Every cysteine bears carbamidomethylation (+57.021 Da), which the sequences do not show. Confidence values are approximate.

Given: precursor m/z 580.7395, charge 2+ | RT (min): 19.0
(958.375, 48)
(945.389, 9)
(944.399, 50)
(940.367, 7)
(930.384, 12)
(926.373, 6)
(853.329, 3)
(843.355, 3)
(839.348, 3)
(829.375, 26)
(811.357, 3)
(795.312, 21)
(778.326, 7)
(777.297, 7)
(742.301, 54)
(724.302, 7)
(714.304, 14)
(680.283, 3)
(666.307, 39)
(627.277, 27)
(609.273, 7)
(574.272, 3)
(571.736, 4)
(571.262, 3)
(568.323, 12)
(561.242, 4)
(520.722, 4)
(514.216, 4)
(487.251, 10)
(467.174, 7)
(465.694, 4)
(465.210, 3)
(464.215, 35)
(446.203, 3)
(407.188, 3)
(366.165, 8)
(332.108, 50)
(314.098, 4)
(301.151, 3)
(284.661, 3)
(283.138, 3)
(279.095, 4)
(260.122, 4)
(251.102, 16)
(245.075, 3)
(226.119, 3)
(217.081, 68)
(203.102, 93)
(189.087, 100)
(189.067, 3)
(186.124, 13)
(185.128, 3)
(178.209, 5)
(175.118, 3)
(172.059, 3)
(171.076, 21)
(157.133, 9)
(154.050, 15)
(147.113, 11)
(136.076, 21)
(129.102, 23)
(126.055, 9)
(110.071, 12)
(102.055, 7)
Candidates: {"SEDYGKDYPS": "firm, 99%"}
Chemical formula: C50H69N11O21
Share of listed intensity explained: 68%
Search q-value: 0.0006
Cleavage: one end was not made by the enzyme
Residues the ladder does not order: S1-E2, G5-K6, P9-S10
Annotated peaks:
(958.375, 48) = b8
(945.389, 9) = y8+i
(944.399, 50) = y8
(940.367, 7) = b8-H2O
(930.384, 12) = a8
(926.373, 6) = unknown
(853.329, 3) = unknown
(843.355, 3) = unknown
(839.348, 3) = unknown
(829.375, 26) = y7
(811.357, 3) = y7-H2O
(795.312, 21) = b7
(778.326, 7) = unknown
(777.297, 7) = b7-H2O
(742.301, 54) = unknown
(724.302, 7) = unknown
(714.304, 14) = unknown
(680.283, 3) = b6
(666.307, 39) = y6
(627.277, 27) = unknown
(609.273, 7) = unknown
(574.272, 3) = unknown
(571.736, 4) = parent-H2O²⁺
(571.262, 3) = unknown
(568.323, 12) = unknown
(561.242, 4) = unknown
(520.722, 4) = unknown
(514.216, 4) = unknown
(487.251, 10) = unknown
(467.174, 7) = unknown
(465.694, 4) = unknown
(465.210, 3) = internal-DYGK+i
(464.215, 35) = internal-DYGK
(446.203, 3) = unknown
(407.188, 3) = internal-KDY
(366.165, 8) = y3
(332.108, 50) = b3
(314.098, 4) = b3-H2O
(301.151, 3) = internal-GKD
(284.661, 3) = unknown
(283.138, 3) = unknown
(279.095, 4) = internal-DY
(260.122, 4) = unknown
(251.102, 16) = internal-DY-CO
(245.075, 3) = internal-ED
(226.119, 3) = unknown
(217.081, 68) = b2
(203.102, 93) = y2
(189.087, 100) = a2
(189.067, 3) = unknown
(186.124, 13) = internal-GK
(185.128, 3) = unknown
(178.209, 5) = unknown
(175.118, 3) = unknown
(172.059, 3) = unknown
(171.076, 21) = unknown
(157.133, 9) = unknown
(154.050, 15) = unknown
(147.113, 11) = unknown
(136.076, 21) = Imm-Y
(129.102, 23) = unknown
(126.055, 9) = unknown
(110.071, 12) = unknown
(102.055, 7) = Imm-E

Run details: Sample details: run type: standard; material: synthetic tryptic peptide pool. Mass spectrometer Orbitrap Fusion ETD, fragmentation HCD. Sample: chemically synthesised peptides.